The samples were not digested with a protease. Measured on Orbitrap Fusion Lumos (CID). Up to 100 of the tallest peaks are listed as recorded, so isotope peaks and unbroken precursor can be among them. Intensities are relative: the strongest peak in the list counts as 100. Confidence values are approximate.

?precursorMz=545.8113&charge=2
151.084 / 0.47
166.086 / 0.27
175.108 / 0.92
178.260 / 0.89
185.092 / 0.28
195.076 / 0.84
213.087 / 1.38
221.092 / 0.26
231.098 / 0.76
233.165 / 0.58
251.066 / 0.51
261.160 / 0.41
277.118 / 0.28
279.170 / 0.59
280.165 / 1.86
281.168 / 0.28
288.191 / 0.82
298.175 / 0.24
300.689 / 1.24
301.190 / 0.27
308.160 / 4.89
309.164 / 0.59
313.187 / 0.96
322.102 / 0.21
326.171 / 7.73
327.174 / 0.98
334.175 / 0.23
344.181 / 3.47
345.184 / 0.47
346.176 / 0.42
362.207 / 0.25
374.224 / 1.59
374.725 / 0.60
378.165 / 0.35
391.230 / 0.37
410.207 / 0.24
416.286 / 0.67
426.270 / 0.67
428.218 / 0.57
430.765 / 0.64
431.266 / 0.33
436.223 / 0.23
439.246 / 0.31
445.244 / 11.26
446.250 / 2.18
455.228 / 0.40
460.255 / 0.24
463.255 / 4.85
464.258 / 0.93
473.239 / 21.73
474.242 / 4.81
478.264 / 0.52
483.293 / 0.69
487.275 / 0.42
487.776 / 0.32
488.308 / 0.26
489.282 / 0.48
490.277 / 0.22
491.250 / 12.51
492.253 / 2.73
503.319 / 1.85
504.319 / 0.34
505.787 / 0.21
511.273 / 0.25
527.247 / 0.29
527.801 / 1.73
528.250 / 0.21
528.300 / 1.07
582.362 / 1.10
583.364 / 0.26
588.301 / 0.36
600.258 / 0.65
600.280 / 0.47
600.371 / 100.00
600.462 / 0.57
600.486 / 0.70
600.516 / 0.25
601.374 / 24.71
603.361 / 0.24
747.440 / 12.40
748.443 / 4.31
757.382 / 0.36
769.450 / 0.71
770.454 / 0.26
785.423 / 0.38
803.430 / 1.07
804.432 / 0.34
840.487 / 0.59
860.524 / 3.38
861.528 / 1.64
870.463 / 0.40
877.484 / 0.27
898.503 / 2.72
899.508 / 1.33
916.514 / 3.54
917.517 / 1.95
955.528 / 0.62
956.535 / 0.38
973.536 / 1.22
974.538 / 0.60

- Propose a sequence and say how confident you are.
  1. ETLFPSKIGV - secure

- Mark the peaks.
  y2 175.108 | y3 288.191 | y4 416.286 | y5 503.319 | y6 600.371 | y6++ 300.689 | y7 747.440 | y7++ 374.224 | y8 860.524 | y8++ 430.765 | b2 231.098 | b3 344.181 | b4 491.250 | b5 588.301 | b7 803.430 | b8 916.514 | b9 973.536 | b9++ 487.275 | y6-H2O 582.362 | b2-H2O 213.087 | b3-H2O 326.171 | b4-H2O 473.239 | b7-H2O 785.423 | b8-H2O 898.503 | b9-H2O 955.528 | b9-H2O++ 478.264 | a4 463.255 | int. PS 185.092 | int. LF-CO 233.165 | int. LF 261.160 | int. PSK 313.187 | int. TLF 362.207 | int. PSKI 426.270 | int. LFPS 445.244 | int. FPSK 460.255 | int. PSKIG 483.293 | y6++ isotope 301.190 | b3-H2O isotope 327.174 | b3 isotope 345.184 | y7++ isotope 374.725 | y8++ isotope 431.266 | int. LFPS isotope 446.250 | a4 isotope 464.258 | b4-H2O isotope 474.242 | b9++ isotope 487.776 | b4 isotope 492.253 | y5 isotope 504.319 | y6-H2O isotope 583.364 | y7 isotope 748.443 | b7 isotope 804.432 | y8 isotope 861.528 | b8-H2O isotope 899.508 | b8 isotope 917.517 | b9-H2O isotope 956.535 | b9 isotope 974.538

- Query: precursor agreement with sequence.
  With a calculated m/z of 545.8108, the error comes to +0.9 ppm.

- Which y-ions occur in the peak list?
  y2, y3, y4, y5, y6, y7 and y8.

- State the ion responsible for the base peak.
  m/z 600.371 = y6; the last 6 residues (PSKIGV), charge 1+.